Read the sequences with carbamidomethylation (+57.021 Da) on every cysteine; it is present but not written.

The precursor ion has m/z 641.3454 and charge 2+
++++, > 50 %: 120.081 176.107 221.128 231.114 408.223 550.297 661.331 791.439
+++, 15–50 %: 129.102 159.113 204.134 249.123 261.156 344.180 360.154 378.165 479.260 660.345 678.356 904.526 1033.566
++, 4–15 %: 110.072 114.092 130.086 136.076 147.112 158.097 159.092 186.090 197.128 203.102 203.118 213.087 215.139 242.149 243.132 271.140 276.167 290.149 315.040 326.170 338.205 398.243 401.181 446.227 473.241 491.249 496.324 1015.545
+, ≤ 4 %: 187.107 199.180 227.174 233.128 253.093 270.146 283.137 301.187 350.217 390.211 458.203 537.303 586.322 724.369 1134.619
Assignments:
147.112 → y1+
204.134 → y2+
261.156 → y3+
408.223 → y4+
479.260 → y5+
550.297 → y6+
678.356 → y7+
791.439 → y8+
904.526 → y9+
1033.566 → y10+
1134.619 → y11+
249.123 → b2+
378.165 → b3+
491.249 → b4+
129.102 → y1-H2O+
130.086 → y1-NH3+
187.107 → y2-NH3+
390.211 → y4-H2O+
661.331 → y7-NH3+
231.114 → b2-H2O+
360.154 → b3-H2O+
473.241 → b4-H2O+
586.322 → b5-H2O+
221.128 → a2+
199.180 → int LL-CO
215.139 → int EL-CO
227.174 → int LL
242.149 → int LQ
243.132 → int EL
271.140 → int QAA
290.149 → int AAF
326.170 → int TEL-H2O
344.180 → int TEL
120.081 → immonium F
Interpretation: FTELLQAAFGGK
Certainty: 99%
PTMs: none
Precursor mass error: -0.2 ppm
Source protein: Glycine N-methyltransferase (GNMT, Q14749)
Residues: 253-264

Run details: Sample organism: Homo sapiens. Peptides were fragmented with HCD.